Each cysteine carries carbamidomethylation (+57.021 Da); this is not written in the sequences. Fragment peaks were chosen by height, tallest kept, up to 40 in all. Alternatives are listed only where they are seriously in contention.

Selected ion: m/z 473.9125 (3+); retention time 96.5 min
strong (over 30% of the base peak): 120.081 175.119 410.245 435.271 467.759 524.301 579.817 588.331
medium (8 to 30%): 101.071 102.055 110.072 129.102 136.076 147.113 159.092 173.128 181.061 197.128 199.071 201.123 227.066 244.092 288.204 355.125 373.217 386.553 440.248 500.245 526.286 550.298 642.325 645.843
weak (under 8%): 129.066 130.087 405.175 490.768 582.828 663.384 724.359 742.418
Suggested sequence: EDQIDRLDFIR
Confidence in the match: secure, 99%
Also possible: none close
Modifications: none
Backbone bonds with an ion: 10 of 10
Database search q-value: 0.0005
Protein's organism: Mus musculus
Precursor neutral mass: 1418.716 Da
Ion assignments: 101.071 is immonium Q | 102.055 is a1 | 120.081 is immonium F | 175.119 is y1 | 227.066 is b2-H2O | 244.092 is internal DQ | 288.204 is y2 | 355.125 is b3-H2O | 410.245 is y6++ | 435.271 is y3 | 467.759 is y7++ | 500.245 is internal DRLD | 524.301 is y8++ | 550.298 is y4 | 579.817 is y9-NH3++ | 588.331 is y9++ | 645.843 is y10++ | 663.384 is y5

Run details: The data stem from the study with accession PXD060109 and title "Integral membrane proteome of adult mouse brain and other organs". Sample: Mus musculus. Sample conditions: genotype: wild type; material: heart; extract: integral membrane fraction (carbonate-extracted); time: adult. The peptides result from digestion with trypsin.